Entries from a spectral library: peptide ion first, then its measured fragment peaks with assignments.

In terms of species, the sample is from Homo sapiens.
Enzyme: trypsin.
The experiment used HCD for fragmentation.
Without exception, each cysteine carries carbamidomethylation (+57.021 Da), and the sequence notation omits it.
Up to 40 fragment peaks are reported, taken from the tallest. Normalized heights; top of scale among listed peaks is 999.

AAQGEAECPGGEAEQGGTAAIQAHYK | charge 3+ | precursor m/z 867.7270
101.071	575	immonium Q
115.087	220	a2
143.081	286	b2
200.103	124	int AQ
201.087	185	int EA
258.109	153	int EQ
271.140	218	b3
285.119	109	?
298.103	111	?
310.176	157	y2
315.132	110	int QGE
341.145	268	int PGGE
369.140	222	?
412.181	149	int PGGEA
440.177	118	b5-NH3
447.235	238	y3
457.204	174	b5
518.272	200	y4
541.224	171	int PGGEAE
646.331	251	y5
669.281	130	?
701.255	118	?
759.413	201	y6
817.309	129	b8
830.450	228	y7
884.425	165	y18-NH3^2
892.931	636	y18^2
893.431	999	y18^2 13C
901.489	206	y8
964.442	106	?
972.944	185	y19^2
973.447	324	y19^2 13C
1037.970	107	?
1059.558	170	y10
1073.490	195	?
1116.579	447	y11
1166.520	294	?
1227.615	117	y12-NH3
1245.645	114	?
1785.853	107	?
Confidence: 0.99

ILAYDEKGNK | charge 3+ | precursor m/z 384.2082
110.072	233	?
129.102	717	y1-H2O
130.086	205	y1-NH3
136.076	999	immonium Y
147.112	267	y1
157.133	326	int LA-CO
185.128	210	int LA
185.164	435	?
199.180	608	a2
207.112	660	int AY-CO
213.160	117	?
215.139	219	?
218.149	170	?
227.175	140	b2
235.107	124	int AY
243.133	147	?
279.097	106	int YD
279.155	210	y5-H2O^2
318.177	233	y3
350.134	89	int AYD
351.681	100	?
355.208	114	?
404.737	580	?
427.205	451	y7^2
446.271	153	y4
460.252	420	?
462.724	420	y8^2
468.287	105	?
519.267	135	y9^2
557.301	76	y5-H2O
565.298	78	?
575.314	217	y5
583.321	191	?
672.331	95	y6-H2O
673.317	112	y6-NH3
690.342	647	y6
711.415	100	?
808.464	230	?
853.403	419	y7
924.440	200	y8
Confidence: 0.99

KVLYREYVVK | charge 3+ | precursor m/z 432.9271
102.055	131	immonium E
110.071	193	?
120.081	127	?
129.102	999	y1-H2O
130.086	496	y1-NH3
136.076	285	immonium Y
147.113	544	y1
173.128	105	y3^2
183.113	95	?
183.149	138	?
200.139	424	?
208.953	184	?
209.103	72	?
210.950	256	?
215.138	86	?
228.134	67	?
244.165	68	?
246.181	131	y2
261.155	87	?
320.918	62	?
347.192	61	?
424.221	69	?
427.252	186	precursor-NH3^3
454.254	82	?
456.249	61	?
462.767	64	?
468.252	102	b7-NH3^2
470.742	68	?
484.241	74	?
512.306	126	?
517.787	79	b8-NH3^2
525.264	116	?
535.306	332	y8^2
584.840	375	y9^2
620.345	61	?
638.350	277	?
824.430	175	?
895.503	102	?
923.497	266	?
1022.562	81	?
Confidence: 0.99